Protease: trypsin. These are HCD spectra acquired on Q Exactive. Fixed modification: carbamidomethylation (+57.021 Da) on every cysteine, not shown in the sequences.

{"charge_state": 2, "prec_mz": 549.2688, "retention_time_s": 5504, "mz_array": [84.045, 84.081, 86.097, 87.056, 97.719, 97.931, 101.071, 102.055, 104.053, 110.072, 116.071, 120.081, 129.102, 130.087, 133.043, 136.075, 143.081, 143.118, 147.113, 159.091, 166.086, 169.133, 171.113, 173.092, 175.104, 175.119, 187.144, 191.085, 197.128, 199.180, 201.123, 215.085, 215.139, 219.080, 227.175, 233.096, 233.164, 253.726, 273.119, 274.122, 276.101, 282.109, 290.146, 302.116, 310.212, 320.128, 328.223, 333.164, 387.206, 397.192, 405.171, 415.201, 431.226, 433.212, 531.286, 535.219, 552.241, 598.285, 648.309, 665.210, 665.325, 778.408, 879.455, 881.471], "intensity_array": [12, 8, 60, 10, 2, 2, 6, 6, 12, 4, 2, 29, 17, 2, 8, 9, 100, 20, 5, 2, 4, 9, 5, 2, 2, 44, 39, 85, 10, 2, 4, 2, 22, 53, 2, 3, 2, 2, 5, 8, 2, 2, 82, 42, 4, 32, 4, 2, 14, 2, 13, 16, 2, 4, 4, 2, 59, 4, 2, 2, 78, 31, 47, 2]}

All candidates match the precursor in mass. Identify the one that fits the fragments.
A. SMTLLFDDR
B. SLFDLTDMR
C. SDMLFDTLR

Candidate A: SMTLLFDDR. Matched b and y ions stand at 11 for A, 2 for B and 1 for C.

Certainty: secure, 99%
Assigned peaks:
191.085 a2+
290.146 y2+
665.325 y5+
86.097 immonium L/I
552.241 y4+
219.080 b2+
879.455 y7+
175.119 y1+
302.116 b3-H2O+
187.144 internal TL-CO
320.128 b3+
778.408 y6+
120.081 immonium F
215.139 internal TL
415.201 b4-H2O+
405.171 y3+
104.053 immonium M
197.128 internal TL-H2O
273.119 y2-NH3+
433.212 b4+
328.223 internal TLL
310.212 internal TLL-H2O
233.096 internal MT
431.226 y7-H2O++
199.180 internal LL-CO
333.164 y5++
215.085 internal MT-H2O
227.175 internal LL
535.219 y4-NH3+